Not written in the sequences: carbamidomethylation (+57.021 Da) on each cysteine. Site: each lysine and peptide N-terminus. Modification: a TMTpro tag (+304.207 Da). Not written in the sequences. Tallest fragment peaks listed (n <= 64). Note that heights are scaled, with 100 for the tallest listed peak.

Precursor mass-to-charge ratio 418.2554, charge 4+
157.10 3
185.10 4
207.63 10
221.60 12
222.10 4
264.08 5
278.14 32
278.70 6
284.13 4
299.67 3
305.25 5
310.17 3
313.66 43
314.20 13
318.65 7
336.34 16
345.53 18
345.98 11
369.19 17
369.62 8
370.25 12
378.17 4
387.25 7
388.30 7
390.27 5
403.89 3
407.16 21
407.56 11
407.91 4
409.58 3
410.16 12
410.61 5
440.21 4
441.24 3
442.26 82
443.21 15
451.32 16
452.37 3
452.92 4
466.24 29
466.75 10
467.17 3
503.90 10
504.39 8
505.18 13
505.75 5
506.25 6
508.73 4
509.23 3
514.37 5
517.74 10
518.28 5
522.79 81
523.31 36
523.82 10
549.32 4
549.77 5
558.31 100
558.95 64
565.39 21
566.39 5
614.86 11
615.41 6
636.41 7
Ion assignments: 451.32 (y1), 565.39 (y2), 636.41 (y3), 466.24 (y6^2), 522.79 (y7^2), 558.31 (y8^2), 614.86 (y9^2), 442.26 (b1), 221.60 (b1^2), 278.14 (b2^2), 313.66 (b3^2), 517.74 (b7^2), 407.56 (b9^3), 443.21 (b1+i), 452.37 (y1+i), 566.39 (y2+i)
Best hit: HIALGTHANK (very high)
Chemical formula: C62[13C]14H126N18[15N]4O19
Bonds covered: 7 of 9
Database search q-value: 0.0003
Protein: Pyridine nucleotide-disulfide oxidoreductase (KY5_6203c, A0A291QHN6)
Precursor neutral mass: 1668.992 Da

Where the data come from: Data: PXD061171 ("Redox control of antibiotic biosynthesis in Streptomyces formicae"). Organism(s): Streptomyces formicae. Sample details: material: whole-cell biomass; medium: SFM agar; time: 5 days growth. For digestion, trypsin was used. Fragmentation: CID; instrument: Orbitrap Eclipse. Low-resolution MS/MS; allow 0.5 m/z on fragment masses.